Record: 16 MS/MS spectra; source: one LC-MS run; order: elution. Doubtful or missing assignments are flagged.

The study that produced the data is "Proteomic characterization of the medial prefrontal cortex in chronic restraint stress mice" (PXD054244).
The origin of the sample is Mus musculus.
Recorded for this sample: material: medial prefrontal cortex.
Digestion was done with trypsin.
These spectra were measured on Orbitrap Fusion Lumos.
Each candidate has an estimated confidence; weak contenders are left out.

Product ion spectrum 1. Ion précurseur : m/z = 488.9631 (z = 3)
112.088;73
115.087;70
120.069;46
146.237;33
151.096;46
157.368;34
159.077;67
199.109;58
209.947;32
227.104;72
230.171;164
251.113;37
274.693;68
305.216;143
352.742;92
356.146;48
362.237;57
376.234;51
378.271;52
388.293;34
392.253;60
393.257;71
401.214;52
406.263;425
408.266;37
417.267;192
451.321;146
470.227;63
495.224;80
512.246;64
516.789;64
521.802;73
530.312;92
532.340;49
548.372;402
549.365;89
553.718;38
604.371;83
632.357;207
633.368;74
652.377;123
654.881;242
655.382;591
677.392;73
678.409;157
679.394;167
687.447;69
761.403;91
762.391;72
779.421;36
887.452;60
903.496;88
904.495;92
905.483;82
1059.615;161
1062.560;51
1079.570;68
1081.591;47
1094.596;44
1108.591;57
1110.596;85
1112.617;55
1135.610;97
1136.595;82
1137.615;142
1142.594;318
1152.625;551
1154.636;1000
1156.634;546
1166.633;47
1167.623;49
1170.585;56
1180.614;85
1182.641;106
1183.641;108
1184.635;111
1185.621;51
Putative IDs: {"[+304.2071]-TPEERPK[+304.2071]": "99%"}
Bond coverage: 5 of 6 | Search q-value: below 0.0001
Assigned peaks: immonium R-NH3 112.088 | y2++ 274.693 | cleaved tag 305.216 | y3++ 352.742 | int(PEE) 356.146 | a1 378.271 | b1 406.263 | y4++ 417.267 | y1 451.321 | int(PEER) 512.246 | y6-NH3++ 521.802 | y6++ 530.312 | y2 548.372 | a3 604.371 | b3 632.357 | y3-NH3 687.447 | b4 761.403 | y6 1059.615

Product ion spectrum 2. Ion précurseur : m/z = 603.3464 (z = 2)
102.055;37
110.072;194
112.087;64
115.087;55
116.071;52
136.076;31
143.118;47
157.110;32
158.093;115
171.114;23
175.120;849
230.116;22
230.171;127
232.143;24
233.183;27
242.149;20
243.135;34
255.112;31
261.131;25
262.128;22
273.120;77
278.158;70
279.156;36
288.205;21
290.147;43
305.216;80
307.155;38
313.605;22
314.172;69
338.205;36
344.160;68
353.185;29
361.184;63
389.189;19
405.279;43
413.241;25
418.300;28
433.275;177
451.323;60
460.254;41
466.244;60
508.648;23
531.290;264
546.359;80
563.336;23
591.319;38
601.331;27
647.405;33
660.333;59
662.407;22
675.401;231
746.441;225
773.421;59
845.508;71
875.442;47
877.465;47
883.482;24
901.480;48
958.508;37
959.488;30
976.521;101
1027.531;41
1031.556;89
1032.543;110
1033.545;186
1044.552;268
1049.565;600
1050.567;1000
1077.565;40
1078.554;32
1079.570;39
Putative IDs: {"[+304.2071]-QLEAVADR": "99%"}
Bond coverage: 7 of 7 | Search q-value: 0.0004 | From protein: Ubiquinone biosynthesis monooxygenase COQ6, mitochondrial (Coq6, Q8R1S0) | Residues: 163-170 | Protein's organism: Mus musculus
Assigned peaks: immonium E 102.055 | immonium R-NH3 112.087 | y1-H2O 157.110 | y1-NH3 158.093 | y1 175.120 | int(AVA) 242.149 | y2-NH3 273.120 | y2 290.147 | cleaved tag 305.216 | int(LEA) 314.172 | y3-NH3 344.160 | y3 361.184 | a1 405.279 | int(LEAV) 413.241 | b1 433.275 | y4 460.254 | y5 531.290 | b2 546.359 | a3 647.405 | y6 660.333 | b3 675.401 | b4 746.441 | y7 773.421 | b5 845.508

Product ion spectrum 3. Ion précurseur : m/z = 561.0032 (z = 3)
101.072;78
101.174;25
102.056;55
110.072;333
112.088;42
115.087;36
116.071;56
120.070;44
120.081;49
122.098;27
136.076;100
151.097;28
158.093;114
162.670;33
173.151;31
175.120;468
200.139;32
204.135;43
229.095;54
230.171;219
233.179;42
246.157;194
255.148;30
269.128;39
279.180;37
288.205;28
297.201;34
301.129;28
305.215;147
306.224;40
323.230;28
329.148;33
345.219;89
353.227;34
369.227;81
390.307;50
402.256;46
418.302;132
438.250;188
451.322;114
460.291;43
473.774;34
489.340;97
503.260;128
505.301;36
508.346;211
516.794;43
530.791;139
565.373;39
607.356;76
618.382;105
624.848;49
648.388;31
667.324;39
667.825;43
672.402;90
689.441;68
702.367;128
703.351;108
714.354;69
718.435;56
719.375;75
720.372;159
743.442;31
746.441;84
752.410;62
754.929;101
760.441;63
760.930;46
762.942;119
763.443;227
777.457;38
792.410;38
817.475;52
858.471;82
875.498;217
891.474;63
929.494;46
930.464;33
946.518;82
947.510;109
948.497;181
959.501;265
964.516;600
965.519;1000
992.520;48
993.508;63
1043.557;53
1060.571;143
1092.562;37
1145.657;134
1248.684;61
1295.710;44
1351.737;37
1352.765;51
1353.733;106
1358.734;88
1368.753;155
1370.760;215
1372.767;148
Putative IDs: {"[+304.2071]-LRDADANLGK[+304.2071]": "99%"}
Bond coverage: 7 of 9 | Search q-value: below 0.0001 | From protein: Vesicle transport through interaction with t-SNAREs homolog 1A (Vti1a, O89116) | Residues: 167-176 | Protein's organism: Mus musculus
Assigned peaks: immonium R-NH3 112.088 | y2-NH3++ 246.157 | cleaved tag 305.215 | b3++ 345.219 | a1 390.307 | b1 418.302 | b5++ 438.250 | y1 451.322 | b6++ 473.774 | y2 508.346 | b7++ 530.791 | b3-NH3 672.402 | y4-NH3 718.435 | b4-NH3 743.442 | b5-NH3 858.471 | b5 875.498 | b6-NH3 929.494 | b6 946.518 | b7-NH3 1043.557 | b7 1060.571

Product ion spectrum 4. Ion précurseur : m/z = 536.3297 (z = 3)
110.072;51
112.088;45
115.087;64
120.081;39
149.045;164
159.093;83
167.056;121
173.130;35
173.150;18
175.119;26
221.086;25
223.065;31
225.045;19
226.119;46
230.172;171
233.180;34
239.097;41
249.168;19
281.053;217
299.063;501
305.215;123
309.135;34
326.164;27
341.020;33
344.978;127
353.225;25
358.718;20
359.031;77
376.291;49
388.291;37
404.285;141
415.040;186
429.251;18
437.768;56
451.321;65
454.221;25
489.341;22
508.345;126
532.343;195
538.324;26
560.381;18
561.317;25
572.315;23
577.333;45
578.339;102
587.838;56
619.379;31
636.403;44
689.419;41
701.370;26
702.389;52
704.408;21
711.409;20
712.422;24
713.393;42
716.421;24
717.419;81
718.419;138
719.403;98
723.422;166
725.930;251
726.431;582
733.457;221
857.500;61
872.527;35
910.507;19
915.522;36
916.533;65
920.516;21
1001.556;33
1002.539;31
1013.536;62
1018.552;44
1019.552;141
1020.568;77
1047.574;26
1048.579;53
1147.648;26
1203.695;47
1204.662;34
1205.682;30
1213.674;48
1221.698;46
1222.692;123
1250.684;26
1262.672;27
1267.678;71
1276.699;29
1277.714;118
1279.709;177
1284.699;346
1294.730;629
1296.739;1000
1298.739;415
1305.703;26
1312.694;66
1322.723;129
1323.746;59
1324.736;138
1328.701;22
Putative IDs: {"[+304.2071]-VQWRPQGK[+304.2071]": "90%"}
Bond coverage: 7 of 7 | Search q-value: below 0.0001 | From protein: Neural cell adhesion molecule L1 (L1cam, P11627) | Residues: 751-758 | Protein's organism: Mus musculus
Assigned peaks: immonium R-NH3 112.088 | immonium W 159.093 | cleaved tag 305.215 | y4-NH3++ 358.718 | a1 376.291 | b1 404.285 | b4-NH3++ 429.251 | b4++ 437.768 | y1 451.321 | y2 508.345 | b2 532.343 | y6++ 538.324 | y3-NH3 619.379 | y3 636.403 | y4-NH3 716.421 | b3 718.419 | y4 733.457 | b4-NH3 857.500 | y5-NH3 872.527 | y7 1203.695

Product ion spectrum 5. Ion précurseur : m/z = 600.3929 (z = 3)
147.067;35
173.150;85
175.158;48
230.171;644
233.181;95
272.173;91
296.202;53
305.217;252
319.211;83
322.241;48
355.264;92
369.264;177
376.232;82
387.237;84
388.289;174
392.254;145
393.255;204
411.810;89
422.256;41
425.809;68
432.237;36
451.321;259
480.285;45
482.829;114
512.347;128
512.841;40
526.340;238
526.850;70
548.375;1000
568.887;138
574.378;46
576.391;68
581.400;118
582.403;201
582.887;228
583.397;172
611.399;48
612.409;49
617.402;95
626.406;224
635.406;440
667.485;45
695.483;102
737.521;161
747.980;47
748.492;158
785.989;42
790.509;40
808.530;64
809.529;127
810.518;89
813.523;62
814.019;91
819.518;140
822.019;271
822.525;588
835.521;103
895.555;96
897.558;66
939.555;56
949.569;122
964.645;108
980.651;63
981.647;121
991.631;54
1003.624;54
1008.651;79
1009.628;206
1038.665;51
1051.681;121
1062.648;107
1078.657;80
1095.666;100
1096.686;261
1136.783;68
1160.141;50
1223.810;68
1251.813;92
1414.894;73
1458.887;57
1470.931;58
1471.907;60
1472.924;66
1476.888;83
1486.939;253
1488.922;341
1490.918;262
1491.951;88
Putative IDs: {"[+304.2071]-K[+304.2071]INSLSPK[+304.2071]": "99%"}
Bond coverage: 7 of 7 | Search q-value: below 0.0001 | From protein: Leucine-rich glioma-inactivated protein 1 (Lgi1, Q9JIA1) | Residues: 210-217 | Protein's organism: Mus musculus
Assigned peaks: cleaved tag 305.217 | b1++ 369.264 | b2++ 425.809 | y1 451.321 | b3++ 482.829 | b4++ 526.340 | y2 548.375 | b5-NH3++ 574.378 | b5++ 582.887 | y3-H2O 617.402 | b6++ 626.406 | y3 635.406 | b1 737.521 | y4 748.492 | y5 835.521 | y6 949.569 | b3 964.645 | b4 1051.681 | y7 1062.648 | a6 1223.810 | b6 1251.813

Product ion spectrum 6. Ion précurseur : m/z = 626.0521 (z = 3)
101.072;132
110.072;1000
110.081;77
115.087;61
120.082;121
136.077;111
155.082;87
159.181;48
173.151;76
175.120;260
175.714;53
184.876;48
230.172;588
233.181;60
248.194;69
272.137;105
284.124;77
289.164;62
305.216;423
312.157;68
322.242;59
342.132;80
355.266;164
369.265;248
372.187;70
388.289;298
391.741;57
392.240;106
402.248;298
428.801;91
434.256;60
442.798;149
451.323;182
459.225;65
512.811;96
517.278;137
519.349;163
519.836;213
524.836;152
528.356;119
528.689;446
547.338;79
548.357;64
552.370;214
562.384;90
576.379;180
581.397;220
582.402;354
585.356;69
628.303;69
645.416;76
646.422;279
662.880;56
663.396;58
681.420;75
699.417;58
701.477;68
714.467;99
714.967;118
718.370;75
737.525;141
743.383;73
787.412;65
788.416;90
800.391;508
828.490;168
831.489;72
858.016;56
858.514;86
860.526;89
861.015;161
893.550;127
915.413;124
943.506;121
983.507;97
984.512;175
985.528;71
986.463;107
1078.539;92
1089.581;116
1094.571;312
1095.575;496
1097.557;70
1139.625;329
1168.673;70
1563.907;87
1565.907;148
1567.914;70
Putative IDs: {"[+304.2071]-K[+304.2071]PVDFETK[+304.2071]": "90%"}
Bond coverage: 6 of 7 | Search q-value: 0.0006 | From protein: Cadherin-11 (Cdh11, P55288) | Residues: 333-340 | Protein's organism: Mus musculus
Assigned peaks: immonium F 120.082 | cleaved tag 305.216 | b1++ 369.265 | y1 451.323 | b4++ 524.836 | y2 552.370 | b6++ 662.880 | y3-H2O 663.396 | y3 681.420 | b1 737.525 | y4 828.490 | y5 943.506 | y7 1139.625

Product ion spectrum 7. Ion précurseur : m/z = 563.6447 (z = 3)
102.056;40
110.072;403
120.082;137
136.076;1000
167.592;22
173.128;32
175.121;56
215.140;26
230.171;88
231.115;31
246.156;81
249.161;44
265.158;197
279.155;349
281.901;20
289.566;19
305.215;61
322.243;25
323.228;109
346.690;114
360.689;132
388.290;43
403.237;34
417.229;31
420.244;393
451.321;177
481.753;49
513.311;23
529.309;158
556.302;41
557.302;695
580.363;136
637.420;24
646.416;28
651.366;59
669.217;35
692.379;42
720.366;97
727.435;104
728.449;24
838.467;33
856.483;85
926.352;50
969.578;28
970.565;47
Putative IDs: {"[+304.2071]-DHYLEFEK[+304.2071]": "99%"}
Bond coverage: 7 of 7 | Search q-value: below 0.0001 | From protein: PH and SEC7 domain-containing protein 3 (Psd3, Q2PFD7) | Residues: 960-967 | Protein's organism: Mus musculus
Assigned peaks: immonium E 102.056 | immonium H 110.072 | immonium F 120.082 | immonium Y 136.076 | b2++ 279.155 | cleaved tag 305.215 | b3++ 360.689 | b4++ 417.229 | b1 420.244 | y1 451.321 | b5++ 481.753 | a2 529.309 | b2 557.302 | y2 580.363 | a3 692.379 | b3 720.366 | y3 727.435 | y4-H2O 838.467 | y4 856.483 | y5 969.578

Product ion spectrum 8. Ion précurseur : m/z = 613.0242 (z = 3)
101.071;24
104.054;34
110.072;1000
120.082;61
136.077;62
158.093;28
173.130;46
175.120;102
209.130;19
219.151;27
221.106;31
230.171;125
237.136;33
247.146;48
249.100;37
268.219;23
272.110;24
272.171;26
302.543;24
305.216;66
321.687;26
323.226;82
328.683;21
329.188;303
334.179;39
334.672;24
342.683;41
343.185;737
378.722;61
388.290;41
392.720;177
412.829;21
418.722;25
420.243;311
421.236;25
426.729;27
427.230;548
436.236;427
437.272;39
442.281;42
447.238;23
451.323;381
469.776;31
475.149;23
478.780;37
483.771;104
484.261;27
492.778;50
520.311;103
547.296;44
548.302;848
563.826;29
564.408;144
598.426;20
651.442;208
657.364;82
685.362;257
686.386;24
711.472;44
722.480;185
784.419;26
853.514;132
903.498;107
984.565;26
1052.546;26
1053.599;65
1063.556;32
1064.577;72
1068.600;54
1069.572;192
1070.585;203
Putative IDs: {"[+304.2071]-DQHVSIMASLK[+304.2071]": "99%"}
Bond coverage: 10 of 10 | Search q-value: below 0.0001 | From protein: Microtubule-associated protein 6 (Map6, Q7TSJ2) | Residues: 740-750 | Protein's organism: Mus musculus
Assigned peaks: immonium Q 101.071 | immonium M 104.054 | immonium H 110.072 | int(HV) 237.136 | cleaved tag 305.216 | b3-H2O++ 334.179 | b3-NH3++ 334.672 | b3++ 343.185 | b4++ 392.720 | b1 420.243 | b5-H2O++ 427.230 | b5++ 436.236 | y1 451.323 | b6-H2O++ 483.771 | b6-NH3++ 484.261 | b6++ 492.778 | a2 520.311 | b2 548.302 | y2 564.408 | y3 651.442 | a3 657.364 | b3 685.362 | y4 722.480 | y5 853.514

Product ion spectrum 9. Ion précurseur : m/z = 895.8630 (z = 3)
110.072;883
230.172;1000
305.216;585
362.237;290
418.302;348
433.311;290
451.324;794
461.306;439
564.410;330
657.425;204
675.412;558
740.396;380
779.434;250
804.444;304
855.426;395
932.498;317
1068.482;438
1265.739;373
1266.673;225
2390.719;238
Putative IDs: {"[+304.2071]-GVVDEQASSAALK[+304.2071]EQLK[+304.2071]": "90%"}
Bond coverage: 7 of 16 | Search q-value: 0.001 | From protein: Protein phosphatase 1 regulatory subunit 21 (Ppp1r21, Q3TDD9) | Residues: 30-46 | Protein's organism: Mus musculus
Assigned peaks: cleaved tag 305.216 | b1 362.237 | a2 433.311 | y1 451.324 | b2 461.306 | y2 564.410 | b4 675.412 | b5 804.444 | b6 932.498

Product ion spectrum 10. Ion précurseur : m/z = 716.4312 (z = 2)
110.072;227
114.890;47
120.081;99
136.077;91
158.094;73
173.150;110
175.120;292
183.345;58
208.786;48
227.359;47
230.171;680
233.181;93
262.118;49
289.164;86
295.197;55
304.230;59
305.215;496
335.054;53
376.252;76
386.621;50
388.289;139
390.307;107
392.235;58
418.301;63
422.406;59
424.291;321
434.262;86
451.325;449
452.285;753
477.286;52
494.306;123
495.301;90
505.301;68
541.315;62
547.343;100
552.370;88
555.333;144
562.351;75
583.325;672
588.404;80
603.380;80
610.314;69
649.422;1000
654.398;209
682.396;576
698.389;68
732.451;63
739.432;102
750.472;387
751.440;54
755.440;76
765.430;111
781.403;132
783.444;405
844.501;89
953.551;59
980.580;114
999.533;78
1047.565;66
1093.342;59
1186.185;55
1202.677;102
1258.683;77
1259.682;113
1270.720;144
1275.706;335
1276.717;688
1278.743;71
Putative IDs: {"[+304.2071]-FMVTPTK[+304.2071]": "99%"}
Bond coverage: 6 of 6 | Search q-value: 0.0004
Assigned peaks: immonium F 120.081 | cleaved tag 305.215 | a1 424.291 | y1 451.325 | b1 452.285 | y2 552.370 | a2 555.333 | b2 583.325 | y3 649.422 | a3 654.398 | b3 682.396 | y4 750.472 | b4-H2O 765.430 | b4 783.444 | y6 980.580

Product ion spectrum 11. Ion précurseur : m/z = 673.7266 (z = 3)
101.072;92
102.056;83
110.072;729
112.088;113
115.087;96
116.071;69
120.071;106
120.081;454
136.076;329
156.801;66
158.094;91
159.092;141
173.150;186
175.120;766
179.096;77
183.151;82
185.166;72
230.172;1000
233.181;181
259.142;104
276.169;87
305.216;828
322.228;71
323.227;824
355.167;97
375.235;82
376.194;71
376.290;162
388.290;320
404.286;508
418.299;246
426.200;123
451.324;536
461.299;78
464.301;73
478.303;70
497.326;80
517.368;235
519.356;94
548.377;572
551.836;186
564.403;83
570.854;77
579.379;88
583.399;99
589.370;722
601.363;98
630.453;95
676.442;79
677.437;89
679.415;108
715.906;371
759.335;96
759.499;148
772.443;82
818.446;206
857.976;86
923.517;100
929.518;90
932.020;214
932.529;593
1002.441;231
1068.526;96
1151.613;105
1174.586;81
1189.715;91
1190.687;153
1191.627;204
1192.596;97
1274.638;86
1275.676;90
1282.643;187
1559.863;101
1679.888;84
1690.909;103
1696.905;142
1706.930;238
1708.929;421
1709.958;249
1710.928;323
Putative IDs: {"[+304.2071]-K[+304.2071]MSFVNDLTVTR": "99%"}
Bond coverage: 10 of 11 | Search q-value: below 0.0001 | From protein: Adipocyte plasma membrane-associated protein (Apmap, Q9D7N9) | Residues: 195-206 | Protein's organism: Mus musculus
Assigned peaks: immonium R-NH3 112.088 | immonium F 120.081 | y1-NH3 158.094 | y1 175.120 | y2-NH3 259.142 | y2 276.169 | cleaved tag 305.216 | y3 375.235 | b3++ 478.303 | b4++ 551.836 | y5 589.370 | b5++ 601.363 | b7++ 715.906 | b8++ 772.443 | y7 818.446 | y10 1151.613 | y11 1282.643

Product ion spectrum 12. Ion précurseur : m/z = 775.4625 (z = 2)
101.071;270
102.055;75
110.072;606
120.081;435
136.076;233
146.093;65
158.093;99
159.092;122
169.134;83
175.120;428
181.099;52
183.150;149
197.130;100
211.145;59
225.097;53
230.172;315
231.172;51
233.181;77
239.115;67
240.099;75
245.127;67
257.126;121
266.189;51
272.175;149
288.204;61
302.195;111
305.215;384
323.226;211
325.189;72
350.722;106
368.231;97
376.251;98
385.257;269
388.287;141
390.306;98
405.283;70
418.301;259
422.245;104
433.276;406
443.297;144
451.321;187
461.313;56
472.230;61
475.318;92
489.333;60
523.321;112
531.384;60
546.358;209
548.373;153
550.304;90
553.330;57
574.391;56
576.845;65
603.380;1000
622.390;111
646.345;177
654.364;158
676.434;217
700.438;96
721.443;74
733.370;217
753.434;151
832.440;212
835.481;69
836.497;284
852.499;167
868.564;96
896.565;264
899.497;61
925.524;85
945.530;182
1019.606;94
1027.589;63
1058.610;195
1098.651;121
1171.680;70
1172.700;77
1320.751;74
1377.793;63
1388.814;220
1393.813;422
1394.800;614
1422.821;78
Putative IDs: {"[+304.2071]-FAMVVIAEPLR": "99%"}
Bond coverage: 8 of 10 | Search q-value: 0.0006
Assigned peaks: immonium E 102.055 | immonium F 120.081 | y1-NH3 158.093 | y1 175.120 | y2 288.204 | cleaved tag 305.215 | y3-NH3 368.231 | y3 385.257 | b2 523.321 | b3 654.364 | b4 753.434 | b5 852.499 | y8 896.565 | y9 1027.589 | y10 1098.651

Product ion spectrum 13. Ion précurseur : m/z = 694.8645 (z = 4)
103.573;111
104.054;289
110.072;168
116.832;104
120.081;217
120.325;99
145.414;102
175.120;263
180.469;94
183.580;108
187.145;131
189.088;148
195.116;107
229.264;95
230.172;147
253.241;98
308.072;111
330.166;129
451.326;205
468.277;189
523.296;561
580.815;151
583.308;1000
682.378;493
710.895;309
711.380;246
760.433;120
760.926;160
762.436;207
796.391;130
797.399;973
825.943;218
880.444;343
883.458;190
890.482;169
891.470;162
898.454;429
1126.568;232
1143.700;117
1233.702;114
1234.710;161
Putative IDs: {"[+304.2071]-YDVDTLDMVFLDHWK[+304.2071]DR": "99%"}
Bond coverage: 12 of 16 | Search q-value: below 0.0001 | From protein: Catechol O-methyltransferase (Comt, O88587) | Residues: 173-189 | Protein's organism: Mus musculus
Assigned peaks: immonium M 104.054 | immonium H 110.072 | immonium F 120.081 | y1 175.120 | int(DTL) 330.166 | b1 468.277 | y5++ 523.296 | y6++ 580.815 | b2 583.308 | b3 682.378 | y8++ 710.895 | y9++ 760.433 | b4 797.399 | y10++ 825.943 | b5-H2O 880.444 | y11++ 883.458 | b5 898.454 | b7 1126.568

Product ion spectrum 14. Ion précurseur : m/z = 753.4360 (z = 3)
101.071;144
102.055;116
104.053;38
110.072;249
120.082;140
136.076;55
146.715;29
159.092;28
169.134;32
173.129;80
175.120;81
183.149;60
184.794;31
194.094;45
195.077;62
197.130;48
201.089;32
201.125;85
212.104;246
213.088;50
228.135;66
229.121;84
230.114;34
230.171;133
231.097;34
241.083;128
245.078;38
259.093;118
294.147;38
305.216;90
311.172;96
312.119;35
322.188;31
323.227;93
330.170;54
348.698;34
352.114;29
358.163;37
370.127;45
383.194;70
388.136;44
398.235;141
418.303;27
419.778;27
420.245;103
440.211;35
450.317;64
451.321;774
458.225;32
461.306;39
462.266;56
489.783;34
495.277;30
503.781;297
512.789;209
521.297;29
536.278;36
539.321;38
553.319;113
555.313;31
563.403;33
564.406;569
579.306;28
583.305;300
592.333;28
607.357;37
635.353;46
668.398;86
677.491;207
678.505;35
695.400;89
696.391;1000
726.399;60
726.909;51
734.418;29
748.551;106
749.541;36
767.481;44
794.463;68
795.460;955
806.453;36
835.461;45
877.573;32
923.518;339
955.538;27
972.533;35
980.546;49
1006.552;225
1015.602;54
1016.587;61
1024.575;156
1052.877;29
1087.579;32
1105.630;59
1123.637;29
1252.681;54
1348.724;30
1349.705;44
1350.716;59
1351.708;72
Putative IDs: {"[+304.2071]-DYLVQTVEEEALIK[+304.2071]": "99%"}
Bond coverage: 12 of 13 | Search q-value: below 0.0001 | From protein: Kelch-like protein 3 (Klhl3, E0CZ16) | Residues: 247-260 | Protein's organism: Mus musculus
Assigned peaks: immonium Q 101.071 | immonium E 102.055 | immonium Y 136.076 | int(TV-CO) 173.129 | int(EA) 201.089 | int(TV) 201.125 | int(QT-H2O) 212.104 | int(VQ) 228.135 | int(VE) 229.121 | int(QT) 230.114 | int(EE-CO) 231.097 | int(EE-H2O) 241.083 | int(EE) 259.093 | cleaved tag 305.216 | int(TVE) 330.170 | int(VEE) 358.163 | int(EEE-H2O) 370.127 | int(EEE) 388.136 | b1 420.245 | y1 451.321 | int(QTVE) 458.225 | a2 555.313 | y2 564.406 | b2 583.305 | y9++ 668.398 | y3 677.491 | b3 696.391 | b4 795.460 | y5 877.573 | b5 923.518 | b6-H2O 1006.552 | b6 1024.575 | b7-H2O 1105.630 | b7 1123.637 | b8 1252.681

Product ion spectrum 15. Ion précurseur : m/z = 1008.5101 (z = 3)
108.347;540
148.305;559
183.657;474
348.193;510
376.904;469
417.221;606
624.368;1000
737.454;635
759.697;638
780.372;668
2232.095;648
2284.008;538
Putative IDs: {"[+304.2071]-GVYITSTLSEDNSIQSMITFDQGGR": "60%", "none of these": "40%"}
Assigned peaks: y4 417.221 | b3 624.368 | b4 737.454 | y7 780.372

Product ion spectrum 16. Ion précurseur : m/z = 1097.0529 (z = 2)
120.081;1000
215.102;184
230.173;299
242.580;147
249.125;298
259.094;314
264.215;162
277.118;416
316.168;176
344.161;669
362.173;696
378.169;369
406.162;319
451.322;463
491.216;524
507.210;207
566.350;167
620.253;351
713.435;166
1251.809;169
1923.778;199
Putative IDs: {"[+42.0106]-ATFEEVSVLGFEEFDK[+304.2071]": "90%"}
Bond coverage: 6 of 15 | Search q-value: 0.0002 | From protein: Thioredoxin domain-containing protein 17 (Txndc17, Q9CQM5) | Residues: 2-17 | Protein's organism: Mus musculus
Assigned peaks: immonium F 120.081 | b2 215.102 | int(TF) 249.125 | int(EE) 259.094 | int(FE) 277.118 | b3-H2O 344.161 | b3 362.173 | int(TFE) 378.169 | int(FEE) 406.162 | y1 451.322 | b4 491.216 | int(TFEE) 507.210 | y2 566.350 | b5 620.253